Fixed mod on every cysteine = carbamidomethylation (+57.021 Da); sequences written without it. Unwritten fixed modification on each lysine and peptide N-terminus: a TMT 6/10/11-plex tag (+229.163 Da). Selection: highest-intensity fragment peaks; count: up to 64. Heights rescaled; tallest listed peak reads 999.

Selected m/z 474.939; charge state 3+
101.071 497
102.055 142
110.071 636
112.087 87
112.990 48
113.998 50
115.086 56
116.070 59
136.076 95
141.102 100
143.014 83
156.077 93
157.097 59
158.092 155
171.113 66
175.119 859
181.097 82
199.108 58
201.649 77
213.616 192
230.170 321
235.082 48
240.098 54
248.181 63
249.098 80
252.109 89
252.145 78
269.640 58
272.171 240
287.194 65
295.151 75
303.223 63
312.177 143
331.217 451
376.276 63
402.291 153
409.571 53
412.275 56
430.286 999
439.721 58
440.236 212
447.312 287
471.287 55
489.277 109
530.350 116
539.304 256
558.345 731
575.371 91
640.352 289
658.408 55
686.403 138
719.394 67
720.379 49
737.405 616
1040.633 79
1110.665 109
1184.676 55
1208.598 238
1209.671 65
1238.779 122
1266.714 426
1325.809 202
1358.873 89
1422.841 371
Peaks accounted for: imm. Q (101.071), imm. H (110.071), imm. R-NH3 (112.087), y1-NH3 (158.092), int(PT-CO) (171.113), y1 (175.119), int(PT-H2O) (181.097), int(PT) (199.108), tag ion (230.170), y2-NH3 (295.151), a1 (303.223), y2 (312.177), b1 (331.217), a2 (402.291), b2-H2O (412.275), b2 (430.286), y3 (440.236), a3 (530.350), y4 (539.304), b3 (558.345), y5 (640.352), a4 (658.408), b4 (686.403), y6-H2O (719.394), y6-NH3 (720.379), y6 (737.405)
Possible identities:
1) TVQQPTVQHR, 0.99
Modifications: only the fixed ones
Elemental formula: C58[13C]4H104N19[15N]O18
Calculated monoisotopic mass: 1421.7942 Da
Backbone bonds with an ion: 9 of 9
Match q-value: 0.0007
Protein: Isoform 2 of Matrilin-2 (MATN2, O00339-2)
Location: 855-864
Observed mass: 1421.795 Da
Order taken from the database: none

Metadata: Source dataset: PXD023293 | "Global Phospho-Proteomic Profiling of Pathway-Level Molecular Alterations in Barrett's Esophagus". Organism(s): Homo sapiens. Sample details: material: esophageal biopsy; multiplexed: Barrett's esophagus, paired adjacent normal and non-Barrett's control biopsies. Enzyme used for proteolysis: trypsin. Acquisition was done on Q Exactive HF-X. Note that fragments of known charge are reported as if singly charged.